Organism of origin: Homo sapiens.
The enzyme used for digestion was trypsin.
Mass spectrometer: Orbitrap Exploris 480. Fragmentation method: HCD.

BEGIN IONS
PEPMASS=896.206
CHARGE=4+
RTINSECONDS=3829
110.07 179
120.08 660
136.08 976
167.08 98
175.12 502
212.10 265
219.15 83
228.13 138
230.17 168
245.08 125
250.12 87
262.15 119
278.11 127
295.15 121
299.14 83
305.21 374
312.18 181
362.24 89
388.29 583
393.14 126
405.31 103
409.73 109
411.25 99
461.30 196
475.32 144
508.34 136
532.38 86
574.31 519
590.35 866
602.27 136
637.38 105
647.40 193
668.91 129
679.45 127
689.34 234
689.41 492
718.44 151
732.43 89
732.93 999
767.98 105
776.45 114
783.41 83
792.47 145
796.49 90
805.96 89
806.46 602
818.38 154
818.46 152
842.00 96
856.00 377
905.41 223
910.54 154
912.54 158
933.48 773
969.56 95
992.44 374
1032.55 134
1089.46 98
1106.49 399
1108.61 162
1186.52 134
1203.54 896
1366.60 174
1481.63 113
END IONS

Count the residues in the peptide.
The peptide is 25 residues long.

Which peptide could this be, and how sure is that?
[TMTpro]-GLDVEDVK[TMTpro]FVINYDYPNSSEDYVHR (confident, 99%)

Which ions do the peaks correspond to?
[(175.12, "y1"), (312.18, "y2"), (411.25, "y3"), (574.31, "y4"), (689.34, "y5"), (818.38, "y6"), (905.41, "y7"), (992.44, "y8"), (1106.49, "y9"), (1203.54, "y10"), (602.27, "y10^2+"), (1366.60, "y11"), (1481.63, "y12"), (362.24, "b1"), (475.32, "b2"), (590.35, "b3"), (689.41, "b4"), (818.46, "b5"), (933.48, "b6"), (1032.55, "b7"), (732.93, "b8^2+"), (806.46, "b9^2+"), (856.00, "b10^2+"), (912.54, "b11^2+"), (969.56, "b12^2+"), (1108.61, "b14^2+"), (295.15, "y2-17"), (1089.46, "y9-17"), (1186.52, "y10-17"), (212.10, "internal PN"), (228.13, "internal IN"), (245.08, "internal ED"), (250.12, "internal NY-28"), (278.11, "internal NY"), (299.14, "internal PNS"), (393.14, "internal NYD"), (532.38, "internal VK[TMTpro]"), (647.40, "internal DVK[TMTpro]"), (679.45, "internal VK[TMTpro]F"), (776.45, "internal EDVK[TMTpro]"), (110.07, "imm. H"), (120.08, "imm. F"), (136.08, "imm. Y"), (305.21, "cleaved tag")]